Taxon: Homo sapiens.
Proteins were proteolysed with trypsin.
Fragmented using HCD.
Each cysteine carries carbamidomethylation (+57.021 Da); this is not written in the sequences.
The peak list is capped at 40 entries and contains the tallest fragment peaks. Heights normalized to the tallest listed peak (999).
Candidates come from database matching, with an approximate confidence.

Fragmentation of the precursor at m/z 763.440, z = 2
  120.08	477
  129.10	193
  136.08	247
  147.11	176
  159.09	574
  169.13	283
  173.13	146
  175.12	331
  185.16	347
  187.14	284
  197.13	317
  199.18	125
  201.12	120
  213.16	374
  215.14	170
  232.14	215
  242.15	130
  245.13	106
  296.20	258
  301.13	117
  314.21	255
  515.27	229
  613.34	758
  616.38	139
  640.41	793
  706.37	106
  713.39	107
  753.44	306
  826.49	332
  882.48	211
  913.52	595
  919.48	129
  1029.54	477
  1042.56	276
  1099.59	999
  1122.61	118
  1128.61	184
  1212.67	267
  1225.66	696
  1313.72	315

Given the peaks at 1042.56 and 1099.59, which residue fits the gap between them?
The gap amounts to 57.03; the matching residue is glycine (G) at residue mass 57.02.

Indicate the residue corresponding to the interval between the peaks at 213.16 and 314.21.
With a residue mass of 101.05, threonine (T) matches the gap of 101.05.

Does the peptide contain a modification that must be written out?
Nope.

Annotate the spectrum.
159.09 → imm W
169.13 → int(PV-28)
175.12 → y1
185.16 → a2
187.14 → int(LT-28)
197.13 → int(PV)
213.16 → b2
215.14 → int(LT)
232.14 → y2
296.20 → b3-18
314.21 → b3
640.41 → y6
826.49 → y7
913.52 → y8
1042.56 → y9
1099.59 → y10
1212.67 → y11
1313.72 → y12

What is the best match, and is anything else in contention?
VLTLGESWPVLVGR
Est. probability: 0.99
Alternatives: none in contention

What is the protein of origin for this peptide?
Lysine-specific demethylase 3A (KDM3A, Q9Y4C1), residues 2 to 15.

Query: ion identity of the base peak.
The ion observed at m/z 1099.59 is y10. It represents the last 10 residues (GESWPVLVGR), charge 1+.